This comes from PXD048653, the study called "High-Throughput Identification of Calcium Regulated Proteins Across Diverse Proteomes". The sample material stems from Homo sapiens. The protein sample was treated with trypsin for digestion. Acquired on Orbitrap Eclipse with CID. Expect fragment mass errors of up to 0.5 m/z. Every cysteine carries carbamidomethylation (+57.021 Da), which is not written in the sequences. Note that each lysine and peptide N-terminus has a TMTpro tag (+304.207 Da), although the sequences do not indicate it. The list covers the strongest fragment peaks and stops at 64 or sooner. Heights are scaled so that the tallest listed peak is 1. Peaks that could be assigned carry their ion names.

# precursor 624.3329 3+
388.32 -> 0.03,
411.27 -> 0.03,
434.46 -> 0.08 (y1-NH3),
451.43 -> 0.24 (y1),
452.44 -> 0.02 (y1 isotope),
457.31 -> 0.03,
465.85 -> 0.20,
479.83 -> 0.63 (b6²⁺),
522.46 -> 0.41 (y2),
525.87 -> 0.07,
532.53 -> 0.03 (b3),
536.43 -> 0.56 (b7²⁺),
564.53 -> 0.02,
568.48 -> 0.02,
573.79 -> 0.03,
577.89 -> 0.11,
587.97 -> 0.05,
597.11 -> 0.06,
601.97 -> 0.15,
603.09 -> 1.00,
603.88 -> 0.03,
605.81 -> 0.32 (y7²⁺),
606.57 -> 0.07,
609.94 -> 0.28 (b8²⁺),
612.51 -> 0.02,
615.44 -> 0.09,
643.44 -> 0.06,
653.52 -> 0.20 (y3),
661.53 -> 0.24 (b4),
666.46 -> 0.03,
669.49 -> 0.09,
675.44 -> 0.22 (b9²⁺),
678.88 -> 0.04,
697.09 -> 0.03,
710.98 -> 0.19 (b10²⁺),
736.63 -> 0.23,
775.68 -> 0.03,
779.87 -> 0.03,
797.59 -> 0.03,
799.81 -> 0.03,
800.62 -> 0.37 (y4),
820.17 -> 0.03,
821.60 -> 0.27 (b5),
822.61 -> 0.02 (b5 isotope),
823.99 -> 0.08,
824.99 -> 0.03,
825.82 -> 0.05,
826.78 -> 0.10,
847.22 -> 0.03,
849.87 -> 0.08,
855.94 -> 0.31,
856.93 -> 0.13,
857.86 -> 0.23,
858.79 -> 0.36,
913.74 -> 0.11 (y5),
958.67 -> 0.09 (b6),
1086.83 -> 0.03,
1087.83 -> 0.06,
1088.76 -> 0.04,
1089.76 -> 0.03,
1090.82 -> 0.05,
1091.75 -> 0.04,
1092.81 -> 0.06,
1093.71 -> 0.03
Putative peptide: GLGECHLM[Oxidation]MAK (possible) or GLGECHLMM[Oxidation]AK (unlikely)
Source protein: Superkiller complex protein 3 (SKIC3, Q6PGP7)
Location: 671-681
Protein's organism: Homo sapiens
Observed mass: 1869.977 Da